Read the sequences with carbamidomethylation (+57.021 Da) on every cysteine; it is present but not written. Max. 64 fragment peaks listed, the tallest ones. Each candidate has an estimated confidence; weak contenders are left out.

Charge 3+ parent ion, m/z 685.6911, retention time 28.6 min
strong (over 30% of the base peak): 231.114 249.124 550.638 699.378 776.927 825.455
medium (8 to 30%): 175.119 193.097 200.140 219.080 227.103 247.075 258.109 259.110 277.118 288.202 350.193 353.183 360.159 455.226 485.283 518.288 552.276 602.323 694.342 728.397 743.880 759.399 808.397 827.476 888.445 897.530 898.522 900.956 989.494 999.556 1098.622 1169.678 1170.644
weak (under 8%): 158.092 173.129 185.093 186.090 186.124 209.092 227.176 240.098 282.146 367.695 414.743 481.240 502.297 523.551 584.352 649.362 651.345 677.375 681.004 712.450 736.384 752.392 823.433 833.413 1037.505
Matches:
  EFEPPSAGAAVTAKPGQEIR (confidence 0.99)
Modifications: none
Chemical formula: C90H143N25O30
Protein match: Endoplasmic reticulum junction formation protein lunapark (Lnpk, Q7TQ95)
Residues the ladder does not order: E1-F2, S6-A7, G8-A9, G16-E18
What each peak is:
m/z 175.119: y1+
m/z 288.202: y2+
m/z 602.323: y5+
m/z 699.378: y6+
m/z 350.193: y6++
m/z 827.476: y7+
m/z 898.522: y8+
m/z 999.556: y9+
m/z 1098.622: y10+
m/z 1169.678: y11+
m/z 649.362: y13++
m/z 728.397: y15++
m/z 776.927: y16++
m/z 825.455: y17++
m/z 550.638: y17+++
m/z 277.118: b2+
m/z 158.092: y1-NH3+
m/z 259.110: b2-H2O+
m/z 249.124: a2+
m/z 185.093: PS internal
m/z 200.140: AK internal
m/z 209.092: EP-H2O internal
m/z 227.103: EP internal
m/z 240.098: QE-H2O internal
m/z 258.109: QE internal
m/z 282.146: PPS internal
m/z 353.183: PPSA internal
m/z 455.226: PSAGAA internal
m/z 481.240: PPSAGA internal

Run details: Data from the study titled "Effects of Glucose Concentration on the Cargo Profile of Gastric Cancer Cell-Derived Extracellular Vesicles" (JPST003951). Organism: Mus musculus. Experimental condition: strain: GAN-KP gastric cancer cells; material: extracellular vesicles from conditioned medium. Protease for the digest: trypsin. These spectra were measured on Q Exactive.